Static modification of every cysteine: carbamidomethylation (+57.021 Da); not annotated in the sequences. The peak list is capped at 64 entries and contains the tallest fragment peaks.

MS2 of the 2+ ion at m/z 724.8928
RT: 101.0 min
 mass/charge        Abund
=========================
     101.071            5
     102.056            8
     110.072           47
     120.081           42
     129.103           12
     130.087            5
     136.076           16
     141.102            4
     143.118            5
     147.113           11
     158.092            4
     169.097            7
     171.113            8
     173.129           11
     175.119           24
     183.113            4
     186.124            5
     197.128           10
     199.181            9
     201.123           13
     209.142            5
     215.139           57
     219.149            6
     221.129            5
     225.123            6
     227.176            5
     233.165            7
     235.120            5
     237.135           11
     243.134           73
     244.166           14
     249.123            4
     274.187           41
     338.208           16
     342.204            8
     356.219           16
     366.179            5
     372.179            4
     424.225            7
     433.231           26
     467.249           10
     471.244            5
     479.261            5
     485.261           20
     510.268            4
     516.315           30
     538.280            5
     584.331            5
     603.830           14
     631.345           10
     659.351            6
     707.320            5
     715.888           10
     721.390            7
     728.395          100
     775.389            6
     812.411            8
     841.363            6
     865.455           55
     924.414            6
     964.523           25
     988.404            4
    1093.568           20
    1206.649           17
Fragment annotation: {"175.119": "y1", "274.187": "y2", "516.315": "y4", "631.345": "y5", "728.395": "y6", "865.455": "y7", "433.231": "y7 2+", "964.523": "y8", "1093.568": "y9", "1206.649": "y10", "603.830": "y10 2+", "243.134": "b2", "356.219": "b3", "485.261": "b4", "584.331": "b5", "721.390": "b6", "158.092": "y1-NH3", "424.225": "y7-H2O 2+", "538.280": "y9-H2O 2+", "225.123": "b2-H2O", "338.208": "b3-H2O", "467.249": "b4-H2O", "102.056": "a1", "215.139": "a2", "715.888": "prec-H2O 2+", "199.181": "int. IL-CO", "209.142": "int. VH-CO", "227.176": "int. IL", "235.120": "int. HP", "237.135": "int. VH", "342.204": "int. LEV", "366.179": "int. EVH", "479.261": "int. LEVH", "110.072": "imm H"}
Assignment: EILEVHPDIEVR
Estimated confidence: near certain
Modified residues: none
Mass error: +2.7 ppm
Intensity explained: 74%
Backbone bonds with an ion: 9 of 11
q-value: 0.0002

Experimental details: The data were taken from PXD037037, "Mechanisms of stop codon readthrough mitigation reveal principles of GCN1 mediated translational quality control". Organisms in this study: Caenorhabditis elegans and Homo sapiens. Proteolysis: trypsin. Fragmentation by HCD; spectra measured on Q Exactive HF.